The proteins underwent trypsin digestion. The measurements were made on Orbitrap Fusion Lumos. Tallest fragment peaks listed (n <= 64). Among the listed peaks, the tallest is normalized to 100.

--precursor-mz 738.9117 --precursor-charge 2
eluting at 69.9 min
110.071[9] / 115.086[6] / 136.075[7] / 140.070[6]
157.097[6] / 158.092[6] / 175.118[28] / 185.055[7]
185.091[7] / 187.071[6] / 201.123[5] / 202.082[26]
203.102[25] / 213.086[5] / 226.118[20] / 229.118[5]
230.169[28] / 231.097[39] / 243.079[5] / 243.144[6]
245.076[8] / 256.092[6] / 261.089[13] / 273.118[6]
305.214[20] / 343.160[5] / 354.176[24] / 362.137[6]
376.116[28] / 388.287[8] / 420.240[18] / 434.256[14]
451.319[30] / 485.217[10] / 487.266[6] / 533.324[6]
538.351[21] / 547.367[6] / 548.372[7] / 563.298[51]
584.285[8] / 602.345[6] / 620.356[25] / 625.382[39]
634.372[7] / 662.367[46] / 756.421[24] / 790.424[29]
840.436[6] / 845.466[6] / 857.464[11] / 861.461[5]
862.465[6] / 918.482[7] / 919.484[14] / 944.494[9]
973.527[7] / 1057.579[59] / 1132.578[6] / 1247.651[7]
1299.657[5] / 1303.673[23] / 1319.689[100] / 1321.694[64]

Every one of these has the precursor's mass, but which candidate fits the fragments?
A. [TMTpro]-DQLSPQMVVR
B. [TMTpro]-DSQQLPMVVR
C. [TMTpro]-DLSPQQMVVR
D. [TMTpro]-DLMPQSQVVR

[TMTpro]-DLSPQQMVVR, candidate C. Counting the matched b and y ions gives 5 for A, 4 for B, 9 for C and 5 for D.

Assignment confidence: very strong, 99%
Fragment annotation: y(9) (1057.579); y(1) (175.118); b(3) (620.356); whole tag (305.214); b(1) (420.240); y(7) (857.464); y(8) (944.494); b(6) (973.527); b(5) (845.466); b(2) (533.324); b(3)-H2O (602.345); y(4)-NH3 (487.266); y(1)-NH3 (158.092); y(7)-NH3 (840.436)